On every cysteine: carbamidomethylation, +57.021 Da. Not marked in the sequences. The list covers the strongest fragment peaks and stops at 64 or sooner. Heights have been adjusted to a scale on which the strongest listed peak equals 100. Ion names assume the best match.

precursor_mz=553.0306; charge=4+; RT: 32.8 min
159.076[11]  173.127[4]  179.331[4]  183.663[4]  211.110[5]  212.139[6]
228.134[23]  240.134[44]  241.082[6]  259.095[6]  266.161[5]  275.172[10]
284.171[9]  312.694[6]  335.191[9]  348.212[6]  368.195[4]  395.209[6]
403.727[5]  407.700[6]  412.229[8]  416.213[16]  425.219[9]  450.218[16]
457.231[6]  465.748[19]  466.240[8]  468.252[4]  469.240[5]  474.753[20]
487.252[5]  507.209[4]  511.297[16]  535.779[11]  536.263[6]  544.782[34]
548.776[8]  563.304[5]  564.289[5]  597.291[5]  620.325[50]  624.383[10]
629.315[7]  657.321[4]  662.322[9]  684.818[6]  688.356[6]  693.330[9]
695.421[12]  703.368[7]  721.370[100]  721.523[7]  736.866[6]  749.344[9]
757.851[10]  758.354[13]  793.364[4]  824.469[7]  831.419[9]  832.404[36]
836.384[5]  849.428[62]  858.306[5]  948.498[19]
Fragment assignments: 266.161 -> y2-H2O+, 284.171 -> y2+, 312.694 -> y5++, 348.212 -> y6++, 403.727 -> y7-H2O++, 412.229 -> y3+, 468.252 -> y8-H2O++, 511.297 -> y4+, 548.776 -> p-NH3++++, 564.289 -> b9++, 597.291 -> y10-H2O++, 624.383 -> y5+, 684.818 -> b11-NH3++, 693.330 -> b11++, 695.421 -> y6+, 749.344 -> b12-NH3++, 757.851 -> b12++, 758.354 -> b12++ M+1, 793.364 -> b13++, 824.469 -> y7+
ID: LKKEDQQQEEEEALVQHK
Confidence: probable, 90%
Also possible: nothing close
Theoretical neutral mass: 2208.1022 Da | Explained intensity: 20% | Bonds covered: 7 of 17 | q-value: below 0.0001 | Observed mass: 2208.093 Da
Likely also present: GTVQTGLDTSK [z=2] - 159.076 -> b2+, 335.191 -> y3+, 450.218 -> y4+, 487.252 -> b5+, 563.304 -> y5+, 620.325 -> y6+, 721.370 -> y7+, 849.428 -> y8+, 948.498 -> y9+

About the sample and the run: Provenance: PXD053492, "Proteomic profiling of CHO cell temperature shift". The sample was taken from Cricetulus griseus. The sample: strain: CHO-K1 (monoclonal antibody producing); material: cells; medium: SFM-II; treatment: 37 °C (no shift). Protease for the digest: trypsin. The measurements used Orbitrap Eclipse as the mass spectrometer and HCD for fragmentation.